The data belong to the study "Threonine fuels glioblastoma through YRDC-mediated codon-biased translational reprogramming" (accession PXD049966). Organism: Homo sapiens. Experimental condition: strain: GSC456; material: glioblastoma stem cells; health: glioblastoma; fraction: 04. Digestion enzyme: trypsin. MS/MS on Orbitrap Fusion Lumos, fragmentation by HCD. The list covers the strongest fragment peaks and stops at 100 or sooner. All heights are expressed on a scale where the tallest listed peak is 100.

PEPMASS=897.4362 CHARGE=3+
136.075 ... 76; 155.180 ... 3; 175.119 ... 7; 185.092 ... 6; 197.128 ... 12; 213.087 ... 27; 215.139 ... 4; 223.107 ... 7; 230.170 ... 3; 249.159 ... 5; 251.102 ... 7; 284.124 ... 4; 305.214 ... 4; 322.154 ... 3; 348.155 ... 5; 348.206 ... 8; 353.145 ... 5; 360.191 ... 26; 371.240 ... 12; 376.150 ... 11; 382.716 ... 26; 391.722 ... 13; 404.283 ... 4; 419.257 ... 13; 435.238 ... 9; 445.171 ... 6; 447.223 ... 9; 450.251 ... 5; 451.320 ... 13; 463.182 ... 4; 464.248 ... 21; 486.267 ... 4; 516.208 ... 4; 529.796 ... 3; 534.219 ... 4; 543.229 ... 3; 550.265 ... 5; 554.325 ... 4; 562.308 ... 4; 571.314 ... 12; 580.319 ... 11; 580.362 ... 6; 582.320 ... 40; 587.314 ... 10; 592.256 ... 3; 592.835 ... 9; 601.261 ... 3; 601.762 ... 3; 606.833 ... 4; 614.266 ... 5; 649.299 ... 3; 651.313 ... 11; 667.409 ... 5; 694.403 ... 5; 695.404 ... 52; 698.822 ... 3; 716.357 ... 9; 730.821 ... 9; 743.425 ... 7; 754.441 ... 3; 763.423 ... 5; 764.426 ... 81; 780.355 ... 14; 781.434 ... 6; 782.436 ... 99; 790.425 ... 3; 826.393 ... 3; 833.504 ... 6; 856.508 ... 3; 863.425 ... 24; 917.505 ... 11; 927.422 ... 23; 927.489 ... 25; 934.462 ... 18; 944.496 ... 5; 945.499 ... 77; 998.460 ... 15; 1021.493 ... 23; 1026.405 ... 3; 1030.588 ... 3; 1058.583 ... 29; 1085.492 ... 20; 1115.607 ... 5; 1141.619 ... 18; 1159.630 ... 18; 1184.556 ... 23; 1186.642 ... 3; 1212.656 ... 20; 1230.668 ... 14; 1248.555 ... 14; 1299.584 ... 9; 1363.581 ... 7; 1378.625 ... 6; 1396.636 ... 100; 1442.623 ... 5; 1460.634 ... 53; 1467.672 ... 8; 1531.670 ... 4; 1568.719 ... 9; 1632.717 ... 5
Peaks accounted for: 175.12 = y_1, 322.15 = y_2, 435.24 = y_3, 550.27 = y_4, 651.31 = y_5, 780.36 = y_6, 927.42 = y_7, 998.46 = y_8, 1085.49 = y_9, 1248.56 = y_10, 1363.58 = y_11, 1460.63 = y_12, 730.82 = y_12(2+), 1531.67 = y_13, 1632.72 = y_14, 419.26 = b_1, 582.32 = b_2, 695.40 = b_3, 782.44 = b_4, 945.50 = b_5, 1058.58 = b_6, 1159.63 = b_7, 1230.67 = b_8, 371.24 = y_3-CH4SO, 486.27 = y_4-CH4SO, 587.31 = y_5-CH4SO, 716.36 = y_6-CH4SO, 863.43 = y_7-CH4SO, 934.46 = y_8-CH4SO, 1021.49 = y_9-CH4SO, 1184.56 = y_10-CH4SO, 1299.58 = y_11-CH4SO, 1396.64 = y_12-CH4SO, 1442.62 = y_12-H2O, 698.82 = y_12-CH4SO(2+), 1467.67 = y_13-CH4SO, 1568.72 = y_14-CH4SO, 764.43 = b_4-H2O, 927.49 = b_5-H2O, 1141.62 = b_7-H2O, 1212.66 = b_8-H2O, 554.33 = a_2, 667.41 = a_3, 754.44 = a_4, 917.51 = a_5, 1030.59 = a_6, 185.09 = internal PD-CO, 197.13 = internal LT-H2O, 213.09 = internal PD, 215.14 = internal LT, 223.11 = internal SY-CO, 251.10 = internal SY, 284.12 = internal APD, 348.16 = internal AFE, 376.15 = internal PDY, 463.18 = internal PDYS, 534.22 = internal PDYSA, 136.08 = immonium Y, 305.21 = intact tag
Top hit: [+304.2071]-NYLSYLTAPDYSAFETDIM[+15.9949]R
Chance of being right: 0.99
Not ruled out: none
Elemental formula: C115[13C]7H181N25[15N]2O39S
Bond coverage: 19 of 19
Source protein: Pre-mRNA-splicing factor SPF27 (BCAS2, O75934)
Position in protein: 48-67
Stretches of unproven order: none